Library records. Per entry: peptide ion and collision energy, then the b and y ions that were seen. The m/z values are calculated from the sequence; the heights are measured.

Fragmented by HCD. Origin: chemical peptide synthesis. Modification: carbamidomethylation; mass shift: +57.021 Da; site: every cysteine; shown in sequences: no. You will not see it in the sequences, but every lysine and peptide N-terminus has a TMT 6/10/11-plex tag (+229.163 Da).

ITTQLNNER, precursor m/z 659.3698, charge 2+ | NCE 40
- [175.1190,100] (y1)
- [673.4082,55] (b4)
- [343.2543,49] (b1)
- [975.4854,31] (y8)
- [444.3019,27] (b2)
- [545.3496,27] (b3)
- [786.4922,17] (b5)
- [874.4377,12] (y7)
- [304.1616,11] (y2)
- [418.2045,11] (y3)
- [900.5352,11] (b6)
- [532.2474,10] (y4)
- [773.3900,8] (y6)
- [1014.5781,4] (b7)

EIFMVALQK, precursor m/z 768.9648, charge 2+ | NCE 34
- [359.2128,100] (b1)
- [472.2969,68] (b2)
- [376.2757,61] (y1)
- [688.4555,57] (y4)
- [504.3343,48] (y2)
- [619.3653,48] (b3)
- [750.4058,48] (b4)
- [617.4184,36] (y3)
- [849.4742,34] (b5)
- [787.5239,28] (y5)
- [920.5113,26] (b6)
- [1065.6328,22] (y7)
- [918.5644,18] (y6)
- [1033.5953,12] (b7)
- [1178.7169,11] (y8)
- [1161.6539,6] (b8)

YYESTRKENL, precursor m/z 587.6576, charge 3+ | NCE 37
- [685.3395,100] (b3)
- [538.8167,95] (y7^2+)
- [556.2969,56] (b2)
- [684.8697,44] (y9^2+)
- [393.2336,39] (b1)
- [603.3380,27] (y8^2+)
- [772.3715,27] (b4)
- [732.4453,22] (y4)
- [515.2638,12] (b6^2+)
- [132.1019,7] (y1)
- [246.1448,7] (y2)
- [444.7769,7] (y5^2+)
- [495.3007,7] (y6^2+)
- [758.4140,7] (b8^2+)
- [873.4192,7] (b5)
- [1029.5203,2] (b6)

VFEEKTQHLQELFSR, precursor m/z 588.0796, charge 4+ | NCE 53
- [329.2386,100] (b1)
- [605.3496,75] (b3)
- [175.1190,66] (y1)
- [476.3070,59] (b2)
- [734.3922,39] (b4)
- [546.3287,37] (b5^2+)
- [522.3035,31] (y4)
- [262.1510,20] (y2)
- [409.2194,19] (y3)
- [779.4046,17] (y6)
- [651.3461,15] (y5)
- [596.8525,14] (b6^2+)
- [892.4887,11] (y7)
- [326.1767,10] (y5^2+)
- [660.8818,8] (b7^2+)
- [1091.6501,3] (b5)

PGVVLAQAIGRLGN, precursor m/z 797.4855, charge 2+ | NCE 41
- [483.3128,100] (b3)
- [582.3813,83] (b4)
- [384.2444,67] (b2)
- [695.4653,65] (b5)
- [766.5024,38] (b6)
- [894.5610,30] (b7)
- [965.5981,30] (b8)
- [646.4060,20] (b11^2+)
- [1012.5898,19] (y10)
- [1111.6582,19] (y11)
- [899.5057,17] (y9)
- [700.4100,13] (y7)
- [516.2889,12] (y5)
- [629.3729,10] (y6)
- [731.4588,9] (b13^2+)
- [133.0608,8] (y1)
- [828.4686,8] (y8)
- [1078.6823,8] (b9)
- [190.0822,6] (y2)
- [1267.7480,6] (y13)
- [303.1663,5] (y3)
- [702.9481,5] (b12^2+)

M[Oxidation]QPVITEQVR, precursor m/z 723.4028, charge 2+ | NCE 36
- [941.5414,100] (y8)
- [175.1190,35] (y1)
- [1069.6000,34] (y9)
- [402.2459,23] (y3)
- [505.2642,20] (b2)
- [377.2056,19] (b1)
- [701.3854,15] (b4)
- [745.4203,14] (y6)
- [632.3362,13] (y5)
- [814.4694,9] (b5)
- [1044.5597,8] (b7)
- [274.1874,3] (y2)
- [531.2885,3] (y4)
- [844.4887,3] (y7)

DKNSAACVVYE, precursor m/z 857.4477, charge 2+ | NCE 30
- [603.3211,100] (b7^2+)
- [652.8553,86] (b8^2+)
- [702.3895,64] (b9^2+)
- [311.1237,15] (y2)
- [523.3057,15] (b6^2+)
- [487.7872,8] (b5^2+)
- [783.9211,8] (b10^2+)
- [345.1971,5] (b1)
- [1045.6042,4] (b6)
- [1205.6349,3] (b7)
- [1304.7032,3] (b8)
- [148.0604,2] (y1)
- [974.5671,2] (b5)
- [1403.7717,2] (b9)
- [410.1922,1] (y3)